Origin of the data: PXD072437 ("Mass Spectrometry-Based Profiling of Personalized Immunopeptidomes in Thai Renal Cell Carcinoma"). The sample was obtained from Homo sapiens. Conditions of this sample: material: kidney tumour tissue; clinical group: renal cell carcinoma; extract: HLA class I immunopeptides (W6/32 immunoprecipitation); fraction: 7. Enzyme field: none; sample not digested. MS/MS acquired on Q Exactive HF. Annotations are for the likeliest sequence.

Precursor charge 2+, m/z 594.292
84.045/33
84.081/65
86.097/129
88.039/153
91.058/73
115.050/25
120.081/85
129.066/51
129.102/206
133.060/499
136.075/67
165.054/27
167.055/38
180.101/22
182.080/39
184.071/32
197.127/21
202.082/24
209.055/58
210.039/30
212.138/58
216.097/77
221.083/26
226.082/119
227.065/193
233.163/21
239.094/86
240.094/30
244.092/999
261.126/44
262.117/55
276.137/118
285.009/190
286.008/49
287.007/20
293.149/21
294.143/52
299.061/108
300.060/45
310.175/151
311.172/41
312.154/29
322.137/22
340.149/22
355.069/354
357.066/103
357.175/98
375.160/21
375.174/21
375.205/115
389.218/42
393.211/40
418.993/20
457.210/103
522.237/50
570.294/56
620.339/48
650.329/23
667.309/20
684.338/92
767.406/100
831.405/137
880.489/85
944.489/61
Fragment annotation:
  182.080 y1 +Y
  310.175 y2 +K
  457.210 y3 +M(ox)
  570.294 y4 +L
  684.338 y5 +N
  831.405 y6 +F
  944.489 y7 +I
  244.092 b2 +DQ
  357.175 b3 +I
  293.149 y2-NH3
  393.211 y3-CH4SO
  620.339 y5-CH4SO
  667.309 y5-NH3
  767.406 y6-CH4SO
  880.489 y7-CH4SO
  226.082 b2-H2O
  227.065 b2-NH3
  340.149 b3-NH3
  88.039 a1
  216.097 a2
  261.126 internal-LM(ox)
  262.117 internal-FN
  276.137 internal-M(ox)K
  389.218 internal-QIF
  522.237 internal-FNLM(ox)
  84.045 Q-NH3 immonium
  84.081 K-NH3 immonium
  86.097 L/I immonium
  120.081 F immonium
  136.075 Y immonium
Candidates, best first:
1) DQIFNLM(ox)KY	confident
Calculated mass: 1186.5692 Da
Intensity explained: 57%
Source protein: Regulator of G-protein signaling 10 (RGS10, O43665)
Location: 132-140
Species: Homo sapiens
Precursor neutral mass: 1186.569 Da
Order taken from the database: D1-Q2